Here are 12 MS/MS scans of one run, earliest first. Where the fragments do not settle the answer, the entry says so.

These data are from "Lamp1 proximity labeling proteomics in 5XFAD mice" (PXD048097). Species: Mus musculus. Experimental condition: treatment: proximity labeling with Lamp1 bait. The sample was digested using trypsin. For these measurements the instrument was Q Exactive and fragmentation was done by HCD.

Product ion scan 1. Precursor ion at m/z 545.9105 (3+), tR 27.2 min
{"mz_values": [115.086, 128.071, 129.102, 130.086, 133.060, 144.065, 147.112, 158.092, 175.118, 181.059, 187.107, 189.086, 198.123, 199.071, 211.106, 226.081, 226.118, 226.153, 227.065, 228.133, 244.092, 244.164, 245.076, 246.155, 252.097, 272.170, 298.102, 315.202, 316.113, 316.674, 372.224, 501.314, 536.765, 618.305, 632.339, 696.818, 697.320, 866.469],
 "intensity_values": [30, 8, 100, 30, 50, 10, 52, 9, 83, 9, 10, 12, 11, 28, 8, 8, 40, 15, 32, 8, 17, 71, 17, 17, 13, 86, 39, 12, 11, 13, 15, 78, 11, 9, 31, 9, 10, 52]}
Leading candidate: DQDQQHDHPYGAPK
Confidence: high, 90%
Calculated mass: 1634.7073 Da
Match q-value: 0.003
Peak assignments:
129.102  y1-H2O
130.086  y1-NH3
147.112  y1
226.081  b2-H2O
226.118  int GAP
226.153  y2-H2O
227.065  b2-NH3
244.092  b2
244.164  y2
315.202  y3
316.674  y6++
372.224  y4
632.339  y6
696.818  y12++
697.320  y12++ isotope

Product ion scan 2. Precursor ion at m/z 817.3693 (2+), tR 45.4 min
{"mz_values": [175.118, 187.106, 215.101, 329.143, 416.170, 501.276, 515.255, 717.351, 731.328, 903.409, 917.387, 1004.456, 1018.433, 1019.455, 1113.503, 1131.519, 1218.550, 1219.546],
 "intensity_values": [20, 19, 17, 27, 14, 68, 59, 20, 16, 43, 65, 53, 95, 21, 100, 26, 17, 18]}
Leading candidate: VDNSSLTGESEPQS[+27.9949]R
Confidence: high, 85%
Alternative assignments: something else (very low, 15%)
Calculated mass: 1632.7227 Da
Peak assignments:
175.118  y1
187.106  a2
215.101  b2
329.143  b3
416.170  b4
515.255  y4
731.328  y6
903.409  b9
917.387  y8
1018.433  y9
1113.503  y10-H2O
1131.519  y10
1218.550  y11
1219.546  y11 isotope

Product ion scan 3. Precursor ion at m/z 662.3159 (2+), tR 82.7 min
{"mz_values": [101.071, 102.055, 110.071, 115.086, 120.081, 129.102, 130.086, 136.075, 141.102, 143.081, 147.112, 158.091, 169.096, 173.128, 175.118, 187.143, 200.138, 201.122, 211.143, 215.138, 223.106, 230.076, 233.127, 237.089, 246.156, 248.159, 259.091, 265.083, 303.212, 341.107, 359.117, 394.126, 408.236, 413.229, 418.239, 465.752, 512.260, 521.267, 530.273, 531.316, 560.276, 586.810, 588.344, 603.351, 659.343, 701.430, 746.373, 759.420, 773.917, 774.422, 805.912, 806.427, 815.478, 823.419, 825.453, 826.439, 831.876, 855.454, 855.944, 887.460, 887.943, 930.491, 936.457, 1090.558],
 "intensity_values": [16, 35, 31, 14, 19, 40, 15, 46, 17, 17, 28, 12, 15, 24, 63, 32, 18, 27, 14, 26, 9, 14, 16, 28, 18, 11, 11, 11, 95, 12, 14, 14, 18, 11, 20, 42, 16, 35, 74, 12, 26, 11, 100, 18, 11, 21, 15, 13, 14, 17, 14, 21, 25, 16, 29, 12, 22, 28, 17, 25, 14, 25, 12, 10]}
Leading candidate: C[+47.9847]LEDNLGIDKR
Confidence: high, 90%
Calculated mass: 1322.6136 Da
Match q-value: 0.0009
Peak assignments:
102.055  imm(E)
158.091  y1-NH3
175.118  y1
230.076  int DN
237.089  a2
265.083  b2
303.212  y2
341.107  int EDN-H2O
359.117  int EDN
394.126  b3
408.236  y7++
418.239  y3
465.752  y8++
521.267  y9-H2O++
530.273  y9++
531.316  y4
586.810  y10++
588.344  y5
701.430  y6
815.478  y7
930.491  y8

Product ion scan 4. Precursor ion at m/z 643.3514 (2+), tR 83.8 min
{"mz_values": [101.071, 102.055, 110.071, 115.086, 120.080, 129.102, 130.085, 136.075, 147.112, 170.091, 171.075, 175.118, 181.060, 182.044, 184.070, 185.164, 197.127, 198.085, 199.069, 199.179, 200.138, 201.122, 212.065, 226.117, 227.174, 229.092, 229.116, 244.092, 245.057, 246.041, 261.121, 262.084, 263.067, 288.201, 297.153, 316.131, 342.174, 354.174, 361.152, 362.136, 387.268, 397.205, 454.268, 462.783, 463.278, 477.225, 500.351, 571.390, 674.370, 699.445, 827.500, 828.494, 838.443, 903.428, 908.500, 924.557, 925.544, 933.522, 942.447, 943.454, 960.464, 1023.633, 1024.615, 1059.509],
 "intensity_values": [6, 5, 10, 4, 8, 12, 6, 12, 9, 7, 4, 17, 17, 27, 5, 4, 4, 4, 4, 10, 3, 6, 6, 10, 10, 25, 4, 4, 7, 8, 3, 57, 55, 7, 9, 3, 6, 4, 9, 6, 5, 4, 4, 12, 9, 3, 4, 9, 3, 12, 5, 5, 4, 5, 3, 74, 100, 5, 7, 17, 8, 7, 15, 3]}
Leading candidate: N[+0.9840]M[+15.9949]VPQQALVIR
Confidence: moderate, 70%
Alternative assignments: NM[+15.9949]VPQ[+0.9840]QALVIR (very low, 25%)
Peak assignments (first sequence):
101.071  imm(Q)
175.118  y1
199.069  b2-CH4SO
245.057  b2-H2O
246.041  b2-NH3
263.067  b2
288.201  y2
354.174  int PQQ
362.136  b3
387.268  y3
454.268  y8-NH3++
462.783  y8++
500.351  y4
571.390  y5
699.445  y6
827.500  y7
924.557  y8
1023.633  y9

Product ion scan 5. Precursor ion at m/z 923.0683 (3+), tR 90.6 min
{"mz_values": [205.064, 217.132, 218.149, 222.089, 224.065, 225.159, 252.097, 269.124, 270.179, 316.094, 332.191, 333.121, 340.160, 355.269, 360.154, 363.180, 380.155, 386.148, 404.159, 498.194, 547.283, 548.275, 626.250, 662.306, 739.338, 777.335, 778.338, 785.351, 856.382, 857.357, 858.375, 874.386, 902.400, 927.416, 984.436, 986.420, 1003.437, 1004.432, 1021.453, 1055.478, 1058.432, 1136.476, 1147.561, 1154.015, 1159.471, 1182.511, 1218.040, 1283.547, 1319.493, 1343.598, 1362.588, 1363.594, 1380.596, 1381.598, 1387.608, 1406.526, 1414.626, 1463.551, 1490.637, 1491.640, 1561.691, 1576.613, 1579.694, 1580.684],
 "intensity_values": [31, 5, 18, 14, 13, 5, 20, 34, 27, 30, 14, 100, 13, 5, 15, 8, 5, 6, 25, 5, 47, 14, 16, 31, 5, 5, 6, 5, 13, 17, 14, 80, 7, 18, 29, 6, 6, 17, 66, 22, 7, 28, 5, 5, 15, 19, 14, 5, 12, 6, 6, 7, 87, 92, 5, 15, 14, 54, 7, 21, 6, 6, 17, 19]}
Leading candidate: M[+15.9949]GQAGSTISN[+0.9840]SHAQPFDFPDDSQNAK
Confidence: high, 95%
Calculated mass: 2766.1828 Da
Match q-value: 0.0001
Peak assignments:
205.064  b2
218.149  y2
269.124  b3-CH4SO
316.094  b3-NH3
332.191  y3
333.121  b3
340.160  b4-CH4SO
360.154  int PFD
386.148  b4-H2O
404.159  b4
547.283  y5
662.306  y6
777.335  y7
856.382  y8-H2O
857.357  y8-NH3
874.386  y8
902.400  y16++
1003.437  y18++
1004.432  y9-NH3
1021.453  y9
1136.476  y10
1154.015  y21++
1182.511  y22++
1218.040  y23++
1283.547  y11
1362.588  y12-H2O
1363.594  y12-H2O isotope
1380.596  y12
1381.598  y12 isotope
1490.637  y13-H2O
1491.640  y13-NH3
1561.691  y14-H2O
1579.694  y14
1580.684  y14 isotope

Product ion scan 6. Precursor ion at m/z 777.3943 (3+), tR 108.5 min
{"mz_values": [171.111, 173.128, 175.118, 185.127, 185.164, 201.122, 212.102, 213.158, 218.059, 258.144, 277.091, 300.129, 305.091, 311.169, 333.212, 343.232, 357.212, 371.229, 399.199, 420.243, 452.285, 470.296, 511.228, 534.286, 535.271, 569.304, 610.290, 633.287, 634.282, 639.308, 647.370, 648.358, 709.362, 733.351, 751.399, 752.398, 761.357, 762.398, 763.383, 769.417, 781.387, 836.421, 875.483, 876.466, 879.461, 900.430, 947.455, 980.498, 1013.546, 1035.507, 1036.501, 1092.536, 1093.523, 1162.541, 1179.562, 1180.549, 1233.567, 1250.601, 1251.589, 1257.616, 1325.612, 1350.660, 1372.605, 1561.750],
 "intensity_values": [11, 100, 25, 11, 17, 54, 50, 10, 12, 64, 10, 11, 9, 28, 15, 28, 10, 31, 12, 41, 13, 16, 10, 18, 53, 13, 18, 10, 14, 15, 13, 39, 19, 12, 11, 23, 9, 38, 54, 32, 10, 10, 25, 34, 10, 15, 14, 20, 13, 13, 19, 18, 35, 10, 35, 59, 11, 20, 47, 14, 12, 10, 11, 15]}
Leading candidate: TVGIVGNQPNVASGC[+57.0215]LDIN[+0.9840]SSVK
Confidence: high, 95%
Calculated mass: 2329.1584 Da
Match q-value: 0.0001
Peak assignments:
171.111  int GI
173.128  a2
185.164  int IV-CO
201.122  b2
212.102  int PN
213.158  int IV
218.059  int GC[+57.0215]
258.144  b3
300.129  int GNQ
305.091  int SGC[+57.0215]
311.169  int PNV
333.212  y3
343.232  a4
371.229  b4
399.199  int VGNQ
420.243  y4
452.285  b5-H2O
470.296  b5
535.271  y5
648.358  y6
751.399  b8-H2O
752.398  b8-NH3
763.383  y7
769.417  b8
781.387  y15++
876.466  y8
1036.501  y9
1093.523  y10
1162.541  y11-H2O
1180.549  y11
1233.567  y12-H2O
1251.589  y12
1350.660  y13
1561.750  y15

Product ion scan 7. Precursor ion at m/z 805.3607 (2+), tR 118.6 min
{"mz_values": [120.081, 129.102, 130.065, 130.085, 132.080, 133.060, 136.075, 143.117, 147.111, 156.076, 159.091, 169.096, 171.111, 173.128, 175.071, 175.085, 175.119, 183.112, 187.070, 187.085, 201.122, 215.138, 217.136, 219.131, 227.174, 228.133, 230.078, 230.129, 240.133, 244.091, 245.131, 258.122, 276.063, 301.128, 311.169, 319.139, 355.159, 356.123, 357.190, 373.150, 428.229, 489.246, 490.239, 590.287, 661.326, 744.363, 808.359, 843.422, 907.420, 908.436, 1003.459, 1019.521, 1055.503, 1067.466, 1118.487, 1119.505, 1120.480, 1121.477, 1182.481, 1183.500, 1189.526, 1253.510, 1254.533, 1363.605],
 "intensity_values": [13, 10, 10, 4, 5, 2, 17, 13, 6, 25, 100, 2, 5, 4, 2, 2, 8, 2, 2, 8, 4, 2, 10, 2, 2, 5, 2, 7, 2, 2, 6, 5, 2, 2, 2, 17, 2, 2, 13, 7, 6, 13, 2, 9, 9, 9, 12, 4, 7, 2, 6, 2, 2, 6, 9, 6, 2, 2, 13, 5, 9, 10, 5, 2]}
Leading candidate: GLWADC[+57.0215]VM[+15.9949]ATGLYH
Confidence: very high, 99%
Calculated mass: 1608.7065 Da
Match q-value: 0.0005
Peak assignments:
136.075  imm(Y)
143.117  a2
156.076  y1
159.091  imm(W)
171.111  b2
187.070  int AD
230.129  int WA-CO
258.122  int WA
276.063  int DC[+57.0215]
301.128  y2-H2O
319.139  y2
357.190  b3
373.150  int WAD
428.229  b4
489.246  y4
590.287  y5
661.326  y6
744.363  y7-CH4SO
808.359  y7
907.420  y8
1003.459  y9-CH4SO
1067.466  y9
1118.487  y10-CH4SO
1121.477  b10
1182.481  y10
1189.526  y11-CH4SO
1253.510  y11

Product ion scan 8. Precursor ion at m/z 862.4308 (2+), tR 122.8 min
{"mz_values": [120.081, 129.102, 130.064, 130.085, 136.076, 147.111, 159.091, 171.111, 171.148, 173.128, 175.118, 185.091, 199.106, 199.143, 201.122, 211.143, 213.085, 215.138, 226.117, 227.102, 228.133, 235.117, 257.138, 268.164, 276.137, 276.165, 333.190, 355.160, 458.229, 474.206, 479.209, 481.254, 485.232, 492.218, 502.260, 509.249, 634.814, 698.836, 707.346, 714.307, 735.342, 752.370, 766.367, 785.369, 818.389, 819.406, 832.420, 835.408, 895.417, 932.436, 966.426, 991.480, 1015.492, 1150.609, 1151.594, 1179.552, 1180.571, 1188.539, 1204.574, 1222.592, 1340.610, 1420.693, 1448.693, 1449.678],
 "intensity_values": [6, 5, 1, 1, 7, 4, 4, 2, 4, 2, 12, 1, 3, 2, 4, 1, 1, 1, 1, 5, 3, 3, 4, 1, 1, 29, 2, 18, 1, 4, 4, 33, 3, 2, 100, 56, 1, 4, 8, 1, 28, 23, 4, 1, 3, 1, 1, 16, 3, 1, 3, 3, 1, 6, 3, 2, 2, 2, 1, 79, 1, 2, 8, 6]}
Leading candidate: no confident match

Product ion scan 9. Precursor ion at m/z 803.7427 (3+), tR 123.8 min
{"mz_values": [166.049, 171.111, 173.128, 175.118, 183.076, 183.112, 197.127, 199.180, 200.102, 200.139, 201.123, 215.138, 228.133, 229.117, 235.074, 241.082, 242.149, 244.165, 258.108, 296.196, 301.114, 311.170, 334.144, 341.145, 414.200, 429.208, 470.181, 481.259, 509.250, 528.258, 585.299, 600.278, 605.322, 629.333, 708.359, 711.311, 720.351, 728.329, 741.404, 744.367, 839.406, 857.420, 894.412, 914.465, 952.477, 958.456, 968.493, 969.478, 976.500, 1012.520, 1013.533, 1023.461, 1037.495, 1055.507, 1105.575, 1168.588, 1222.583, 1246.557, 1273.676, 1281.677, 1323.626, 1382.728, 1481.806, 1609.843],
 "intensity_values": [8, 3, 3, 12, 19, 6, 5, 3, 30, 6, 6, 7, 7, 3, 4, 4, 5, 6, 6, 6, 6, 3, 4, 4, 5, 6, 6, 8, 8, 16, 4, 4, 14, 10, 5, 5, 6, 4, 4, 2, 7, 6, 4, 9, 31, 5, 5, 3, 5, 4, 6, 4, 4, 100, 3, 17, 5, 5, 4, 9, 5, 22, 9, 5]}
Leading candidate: AQWGEN[+0.9840]LQVTLIPTHDTEVTR
Confidence: low, 60%
Alternative assignments: AQWGENLQVTLIPTHDTEVTR selected as M+1 (very low, 25%); AQWGENLQ[+0.9840]VTLIPTHDTEVTR (very low, 10%)
Peak assignments (first sequence):
173.128  int VT-CO
175.118  y1
183.076  b2-NH3
183.112  int VT-H2O
197.127  int TL-H2O
200.102  b2
200.139  int QV-CO
201.123  int VT
215.138  int TL
228.133  int QV
229.117  int N[+0.9840]L
242.149  int LQ
429.208  y7++
528.258  y9++
605.322  y5
720.351  y6
741.404  y13++
839.406  y7-H2O
857.420  y7
958.456  y8
1012.520  y18++
1037.495  y9-H2O
1055.507  y9
1105.575  y19++
1168.588  y10
1281.677  y11
1382.728  y12
1481.806  y13
1609.843  y14

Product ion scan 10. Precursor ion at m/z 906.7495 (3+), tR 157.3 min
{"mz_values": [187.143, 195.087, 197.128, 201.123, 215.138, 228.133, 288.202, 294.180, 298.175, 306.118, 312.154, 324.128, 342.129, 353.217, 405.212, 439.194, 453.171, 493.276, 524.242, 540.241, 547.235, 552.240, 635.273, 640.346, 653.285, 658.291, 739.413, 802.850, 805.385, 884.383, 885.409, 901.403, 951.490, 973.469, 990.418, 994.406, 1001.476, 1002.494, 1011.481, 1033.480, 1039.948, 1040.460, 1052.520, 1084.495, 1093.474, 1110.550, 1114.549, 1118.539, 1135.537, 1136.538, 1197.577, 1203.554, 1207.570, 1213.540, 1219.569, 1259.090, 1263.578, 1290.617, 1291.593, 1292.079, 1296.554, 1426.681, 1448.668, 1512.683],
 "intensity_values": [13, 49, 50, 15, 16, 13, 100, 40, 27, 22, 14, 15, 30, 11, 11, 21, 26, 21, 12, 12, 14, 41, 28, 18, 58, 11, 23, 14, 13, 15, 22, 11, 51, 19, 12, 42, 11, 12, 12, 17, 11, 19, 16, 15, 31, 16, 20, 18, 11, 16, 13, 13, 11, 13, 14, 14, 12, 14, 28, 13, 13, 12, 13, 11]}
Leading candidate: no confident match

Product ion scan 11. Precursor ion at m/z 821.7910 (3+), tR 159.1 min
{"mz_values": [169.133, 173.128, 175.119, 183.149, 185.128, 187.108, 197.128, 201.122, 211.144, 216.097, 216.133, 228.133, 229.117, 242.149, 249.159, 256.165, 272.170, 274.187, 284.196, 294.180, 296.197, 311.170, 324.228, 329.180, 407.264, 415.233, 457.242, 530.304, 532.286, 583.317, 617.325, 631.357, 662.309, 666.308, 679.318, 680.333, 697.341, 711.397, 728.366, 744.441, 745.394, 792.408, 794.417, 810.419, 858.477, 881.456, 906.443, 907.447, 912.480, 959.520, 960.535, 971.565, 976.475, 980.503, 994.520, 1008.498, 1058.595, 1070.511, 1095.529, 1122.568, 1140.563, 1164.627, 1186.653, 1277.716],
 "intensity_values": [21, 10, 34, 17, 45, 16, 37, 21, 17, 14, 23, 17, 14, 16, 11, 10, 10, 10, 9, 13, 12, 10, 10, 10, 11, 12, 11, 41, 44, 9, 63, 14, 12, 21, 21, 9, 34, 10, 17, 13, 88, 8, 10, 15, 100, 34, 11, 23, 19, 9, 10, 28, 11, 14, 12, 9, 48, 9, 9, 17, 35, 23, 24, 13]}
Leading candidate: IAVSKPN[+0.9840]GPLADLQSLLQSGAQVR
Confidence: high, 95%
Calculated mass: 2462.3493 Da
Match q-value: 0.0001
Peak assignments:
173.128  int SL-CO
175.119  y1
183.149  int PL-CO
185.128  b2
187.108  int VS
201.122  int SL
211.144  int PL
216.097  int QS
216.133  int SK
228.133  int QV
229.117  int DL
242.149  int LQ
274.187  y2
284.196  b3
311.170  int LQS-H2O
329.180  int LQS
530.304  y5
711.397  b7
728.366  y7-NH3
745.394  y7
858.477  y8
971.565  y9
1058.595  y10
1164.627  b12
1186.653  y11
1277.716  b13

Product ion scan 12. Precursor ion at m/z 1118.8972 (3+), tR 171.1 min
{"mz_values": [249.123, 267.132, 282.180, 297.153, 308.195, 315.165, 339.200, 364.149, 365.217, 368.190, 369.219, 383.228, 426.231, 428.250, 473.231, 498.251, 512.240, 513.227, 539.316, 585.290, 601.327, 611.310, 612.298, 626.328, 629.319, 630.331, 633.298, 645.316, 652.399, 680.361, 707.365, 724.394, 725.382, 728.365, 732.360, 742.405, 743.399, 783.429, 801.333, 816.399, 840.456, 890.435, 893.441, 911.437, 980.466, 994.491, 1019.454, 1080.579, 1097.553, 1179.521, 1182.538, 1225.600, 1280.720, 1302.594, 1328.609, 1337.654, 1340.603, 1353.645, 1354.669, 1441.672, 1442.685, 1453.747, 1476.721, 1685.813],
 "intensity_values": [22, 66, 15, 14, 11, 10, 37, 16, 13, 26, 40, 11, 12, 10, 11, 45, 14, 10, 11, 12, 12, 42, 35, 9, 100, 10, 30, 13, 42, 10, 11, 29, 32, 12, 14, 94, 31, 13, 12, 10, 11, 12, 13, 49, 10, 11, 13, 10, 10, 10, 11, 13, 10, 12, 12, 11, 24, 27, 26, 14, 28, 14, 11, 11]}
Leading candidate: NVTASGVIPQISLIMGPC[+57.0215]AGGAVYSPALTDFTF
Confidence: low, 60%
Alternative assignments: something else (low, 40%)
Peak assignments:
249.123  y2-H2O
267.132  y2
282.180  int PAL
297.153  b3-H2O
315.165  b3
339.200  int IPQ
364.149  int TDF
368.190  b4-H2O
383.228  int PALT
426.231  int PQIS
473.231  b5
498.251  int PALTD
512.240  b6-H2O
513.227  b6-NH3
539.316  int PQISL
601.327  a7
611.310  b7-H2O
612.298  b7-NH3
629.319  b7
645.316  int PALTDF
652.399  int PQISLI
724.394  b8-H2O
725.382  b8-NH3
742.405  b8
893.441  y8-H2O
911.437  y8
980.466  y9-H2O
1280.720  b13